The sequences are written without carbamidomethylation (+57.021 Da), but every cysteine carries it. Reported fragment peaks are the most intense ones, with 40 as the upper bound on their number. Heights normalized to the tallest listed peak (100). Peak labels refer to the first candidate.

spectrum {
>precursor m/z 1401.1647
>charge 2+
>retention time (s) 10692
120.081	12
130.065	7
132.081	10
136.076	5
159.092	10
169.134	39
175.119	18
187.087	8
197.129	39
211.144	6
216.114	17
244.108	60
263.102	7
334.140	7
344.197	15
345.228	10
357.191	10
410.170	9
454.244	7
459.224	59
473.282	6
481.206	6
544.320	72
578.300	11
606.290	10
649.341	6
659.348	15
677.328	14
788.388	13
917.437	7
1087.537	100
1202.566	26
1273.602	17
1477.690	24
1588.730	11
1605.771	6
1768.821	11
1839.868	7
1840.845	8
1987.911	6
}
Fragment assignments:
m/z 120.081: imm(F)
m/z 136.076: imm(Y)
m/z 159.092: imm(W)
m/z 169.134: internal PV-CO
m/z 175.119: y1
m/z 197.129: internal PV
m/z 211.144: internal LP
m/z 216.114: a2
m/z 244.108: b2
m/z 263.102: internal FD
m/z 334.140: internal DFA
m/z 344.197: internal PVF
m/z 345.228: y3
m/z 357.191: b3
m/z 410.170: internal FDF
m/z 454.244: b4
m/z 459.224: internal PVFD
m/z 473.282: y4
m/z 481.206: internal FDFA
m/z 544.320: y5
m/z 606.290: internal PVFDF
m/z 659.348: y6
m/z 677.328: internal PVFDFA
m/z 788.388: y7
m/z 917.437: y8
m/z 1087.537: y10
m/z 1202.566: y11
m/z 1273.602: y12
m/z 1477.690: y14
m/z 1588.730: y15-NH3
m/z 1768.821: y16
m/z 1839.868: y17
ID: GWLPVFDFAYQGFAN[Deamidated]GLEEDAQGLR
ID confidence: secure
Molecular formula: C130H181N31O39
Theoretical neutral mass: 2800.3133 Da
Precursor mass error: +0.6 ppm
Cleavages seen: 16 of 24
From protein: Aminotransferase (aspC, B4EVB7)
Species: Proteus mirabilis
Measured neutral mass: 2800.315 Da

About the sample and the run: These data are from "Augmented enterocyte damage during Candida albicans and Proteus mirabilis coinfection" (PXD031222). The study covers Candida albicans and Proteus mirabilis HI4320. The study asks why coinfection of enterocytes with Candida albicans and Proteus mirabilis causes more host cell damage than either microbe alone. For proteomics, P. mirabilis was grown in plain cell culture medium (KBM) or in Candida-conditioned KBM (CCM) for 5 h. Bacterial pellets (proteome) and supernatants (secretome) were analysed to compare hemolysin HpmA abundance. Conditions of this sample: strain: HI4320; medium: KBM cell culture medium; treatment: none (unconditioned medium); time: 5 h. The protein sample was treated with trypsin for digestion. Note that the instrument was Q Exactive HF.